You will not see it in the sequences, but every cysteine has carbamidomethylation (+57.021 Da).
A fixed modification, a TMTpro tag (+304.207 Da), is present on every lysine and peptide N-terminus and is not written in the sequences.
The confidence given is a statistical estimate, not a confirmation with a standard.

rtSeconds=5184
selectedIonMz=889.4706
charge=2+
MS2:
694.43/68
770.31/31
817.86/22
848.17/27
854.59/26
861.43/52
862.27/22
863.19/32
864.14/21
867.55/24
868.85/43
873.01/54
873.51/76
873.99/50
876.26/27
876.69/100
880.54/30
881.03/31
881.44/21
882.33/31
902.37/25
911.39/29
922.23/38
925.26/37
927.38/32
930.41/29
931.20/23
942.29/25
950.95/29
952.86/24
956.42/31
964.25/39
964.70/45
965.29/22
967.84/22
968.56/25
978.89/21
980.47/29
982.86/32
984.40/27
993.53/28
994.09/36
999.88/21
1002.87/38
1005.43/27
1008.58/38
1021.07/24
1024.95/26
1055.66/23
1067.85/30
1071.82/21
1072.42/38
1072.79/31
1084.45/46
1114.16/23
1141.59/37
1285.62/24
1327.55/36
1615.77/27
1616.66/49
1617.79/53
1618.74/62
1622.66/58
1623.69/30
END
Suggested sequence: GMNYWQGWK (90%)
Modifications: only the fixed ones | Elemental formula: C71[13C]14H122N16[15N]4O19S | Error: -0.0 ppm | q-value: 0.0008 | Order not shown by the fragments: G1-M2, N3-Y4
Peaks accounted for: 694.43 [y3], 1008.58 [y5], 1285.62 [y7], 770.31 [b4], 956.42 [b5], 1084.45 [b6], 1141.59 [b7], 1327.55 [b8], 880.54 [precursor-H2O++]

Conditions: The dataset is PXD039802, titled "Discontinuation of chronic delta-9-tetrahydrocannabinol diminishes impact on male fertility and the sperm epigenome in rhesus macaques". The sample material stems from Macaca mulatta. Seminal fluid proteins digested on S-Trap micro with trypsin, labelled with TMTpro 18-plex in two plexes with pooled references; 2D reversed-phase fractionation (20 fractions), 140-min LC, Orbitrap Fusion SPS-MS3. Experimental condition: run type: fraction series; material: seminal fluid; mixed conditions: pre-THC, moderate THC, heavy THC and post-discontinuation samples plus pooled reference. Enzymatic digestion was performed using trypsin. The instrument was Orbitrap Fusion. Fragment masses are of low resolution, good to about 0.5 m/z.